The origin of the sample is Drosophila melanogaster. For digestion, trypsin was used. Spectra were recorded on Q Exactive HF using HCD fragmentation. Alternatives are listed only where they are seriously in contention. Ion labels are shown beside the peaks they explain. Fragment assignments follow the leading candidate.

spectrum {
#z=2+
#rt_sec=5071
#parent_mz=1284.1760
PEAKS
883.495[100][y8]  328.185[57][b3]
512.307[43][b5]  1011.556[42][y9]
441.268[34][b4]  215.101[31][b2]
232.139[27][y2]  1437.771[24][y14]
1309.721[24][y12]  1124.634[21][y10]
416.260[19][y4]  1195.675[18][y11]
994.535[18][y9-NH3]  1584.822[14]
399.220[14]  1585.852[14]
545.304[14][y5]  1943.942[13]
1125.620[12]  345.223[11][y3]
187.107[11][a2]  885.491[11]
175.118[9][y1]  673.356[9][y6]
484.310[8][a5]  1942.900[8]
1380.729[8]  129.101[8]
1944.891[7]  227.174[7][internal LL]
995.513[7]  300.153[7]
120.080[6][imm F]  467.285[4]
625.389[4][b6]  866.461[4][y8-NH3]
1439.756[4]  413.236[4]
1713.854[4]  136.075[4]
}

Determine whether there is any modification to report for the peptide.
The answer is no.

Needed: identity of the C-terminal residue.
R, arginine.

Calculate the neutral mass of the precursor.
2566.337 Da, i.e. (m/z − 1.00728) × 2.

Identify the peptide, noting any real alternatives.
DVLLAINDEFGANAIQPLQEALGR, 99%

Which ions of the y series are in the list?
y1, y2, y3, y4, y5, y6, y8, y9, y10, y11, y12 and y14.